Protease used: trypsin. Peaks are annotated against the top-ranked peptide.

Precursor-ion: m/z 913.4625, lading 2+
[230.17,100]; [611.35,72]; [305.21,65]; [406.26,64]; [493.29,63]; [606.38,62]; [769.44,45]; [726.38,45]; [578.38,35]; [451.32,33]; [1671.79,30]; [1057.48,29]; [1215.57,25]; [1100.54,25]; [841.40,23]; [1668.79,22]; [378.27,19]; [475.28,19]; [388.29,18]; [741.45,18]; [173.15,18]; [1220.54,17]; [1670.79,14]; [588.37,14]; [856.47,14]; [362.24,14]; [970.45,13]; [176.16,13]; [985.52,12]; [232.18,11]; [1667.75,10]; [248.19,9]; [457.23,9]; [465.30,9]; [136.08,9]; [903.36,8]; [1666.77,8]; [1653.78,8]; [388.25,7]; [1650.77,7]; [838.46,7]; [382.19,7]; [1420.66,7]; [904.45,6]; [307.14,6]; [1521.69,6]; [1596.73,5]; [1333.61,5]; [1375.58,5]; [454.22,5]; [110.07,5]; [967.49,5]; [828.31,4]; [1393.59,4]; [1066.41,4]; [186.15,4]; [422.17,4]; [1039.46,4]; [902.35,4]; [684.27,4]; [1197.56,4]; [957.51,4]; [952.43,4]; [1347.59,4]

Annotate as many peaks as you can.
| m/z | ion |
|---|---|
| 611.35 | y2 |
| 305.21 | intact tag |
| 406.26 | b1 |
| 493.29 | b2 |
| 606.38 | b3 |
| 769.44 | b4 |
| 726.38 | y3 |
| 578.38 | a3 |
| 451.32 | y1 |
| 1057.48 | y6 |
| 1215.57 | b8 |
| 1100.54 | b7 |
| 841.40 | y4 |
| 378.27 | a1 |
| 475.28 | b2-H2O |
| 741.45 | a4 |
| 1220.54 | y7 |
| 588.37 | b3-H2O |
| 856.47 | b5 |
| 970.45 | y5 |
| 985.52 | b6 |
| 465.30 | a2 |
| 136.08 | imm(Y) |
| 838.46 | b5-H2O |
| 1420.66 | y9 |
| 904.45 | precursor-H2O 2+ |
| 1039.46 | y6-H2O |
| 1197.56 | b8-H2O |

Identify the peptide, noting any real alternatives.
1) [TMTpro]-TSLYSEDDC[Carbamidomethyl]K[TMTpro]: 0.99